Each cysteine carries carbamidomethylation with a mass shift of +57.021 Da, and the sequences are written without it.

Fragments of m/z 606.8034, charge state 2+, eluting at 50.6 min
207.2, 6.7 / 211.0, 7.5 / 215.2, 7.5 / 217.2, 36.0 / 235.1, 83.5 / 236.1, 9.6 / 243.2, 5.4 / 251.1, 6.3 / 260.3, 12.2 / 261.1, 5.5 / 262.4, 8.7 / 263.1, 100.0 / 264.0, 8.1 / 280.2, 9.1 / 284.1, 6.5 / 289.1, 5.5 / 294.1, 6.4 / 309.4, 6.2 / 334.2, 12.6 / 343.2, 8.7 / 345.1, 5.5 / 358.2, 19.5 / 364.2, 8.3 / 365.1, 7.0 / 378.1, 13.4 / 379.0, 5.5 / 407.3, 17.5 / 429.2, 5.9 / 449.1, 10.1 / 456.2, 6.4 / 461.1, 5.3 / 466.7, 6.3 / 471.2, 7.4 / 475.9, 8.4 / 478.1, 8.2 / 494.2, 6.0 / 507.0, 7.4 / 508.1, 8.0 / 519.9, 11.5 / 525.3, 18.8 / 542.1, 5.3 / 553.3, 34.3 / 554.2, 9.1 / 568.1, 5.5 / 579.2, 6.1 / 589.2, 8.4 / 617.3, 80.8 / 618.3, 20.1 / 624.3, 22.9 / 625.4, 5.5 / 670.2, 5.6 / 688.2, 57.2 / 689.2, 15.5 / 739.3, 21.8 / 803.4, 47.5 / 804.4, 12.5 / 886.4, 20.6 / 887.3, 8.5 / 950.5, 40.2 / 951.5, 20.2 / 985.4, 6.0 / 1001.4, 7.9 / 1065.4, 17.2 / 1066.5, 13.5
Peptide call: FDFDAPLM(ox)LK (very strong)
Mods: oxidation on M8
Calculated mass: 1211.5896 Da
Explained intensity: 55%
Backbone bonds with an ion: 7 of 9
Source protein: L-Ala-D/L-Glu epimerase (ykfB, O34508)
Position in protein: 320-329
Taxon: Bacillus subtilis
Observed mass: 1211.592 Da
Order not fixed by the main ion series: P6-L7, L9-K10
Fragment annotation:
207.2, 6.7 <?> / 211.0, 7.5 <?> / 215.2, 7.5 <?> / 217.2, 36.0 <?> / 235.1, 83.5 <a_2> / 236.1, 9.6 <?> / 243.2, 5.4 <y_2-NH3> / 251.1, 6.3 <?> / 260.3, 12.2 <y_2> / 261.1, 5.5 <?> / 262.4, 8.7 <?> / 263.1, 100.0 <b_2> / 264.0, 8.1 <?> / 280.2, 9.1 <?> / 284.1, 6.5 <?> / 289.1, 5.5 <?> / 294.1, 6.4 <?> / 309.4, 6.2 <y_5²⁺> / 334.2, 12.6 <?> / 343.2, 8.7 <?> / 345.1, 5.5 <?> / 358.2, 19.5 <?> / 364.2, 8.3 <?> / 365.1, 7.0 <?> / 378.1, 13.4 <?> / 379.0, 5.5 <?> / 407.3, 17.5 <y_3> / 429.2, 5.9 <?> / 449.1, 10.1 <?> / 456.2, 6.4 <?> / 461.1, 5.3 <?> / 466.7, 6.3 <?> / 471.2, 7.4 <?> / 475.9, 8.4 <y_8²⁺> / 478.1, 8.2 <?> / 494.2, 6.0 <?> / 507.0, 7.4 <?> / 508.1, 8.0 <?> / 519.9, 11.5 <?> / 525.3, 18.8 <b_4> / 542.1, 5.3 <?> / 553.3, 34.3 <?> / 554.2, 9.1 <?> / 568.1, 5.5 <?> / 579.2, 6.1 <?> / 589.2, 8.4 <?> / 617.3, 80.8 <y_5> / 618.3, 20.1 <y_5 iso1> / 624.3, 22.9 <?> / 625.4, 5.5 <?> / 670.2, 5.6 <?> / 688.2, 57.2 <y_6> / 689.2, 15.5 <y_6 iso1> / 739.3, 21.8 <?> / 803.4, 47.5 <y_7> / 804.4, 12.5 <y_7 iso1> / 886.4, 20.6 <?> / 887.3, 8.5 <?> / 950.5, 40.2 <y_8> / 951.5, 20.2 <y_8 iso1> / 985.4, 6.0 <?> / 1001.4, 7.9 <?> / 1065.4, 17.2 <y_9> / 1066.5, 13.5 <?>

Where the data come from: The material is from Bacillus subtilis subsp. subtilis NCIB 3610 = ATCC 6051 = DSM 10. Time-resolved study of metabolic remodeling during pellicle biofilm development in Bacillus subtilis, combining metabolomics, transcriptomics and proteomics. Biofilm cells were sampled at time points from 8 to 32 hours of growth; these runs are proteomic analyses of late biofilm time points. Sample details: strain: NCIB 3610; material: pellicle biofilm cells; time: 28 h. Cleaved with trypsin. Fragmentation used: HCD. Fragment tolerance: 0.5 m/z.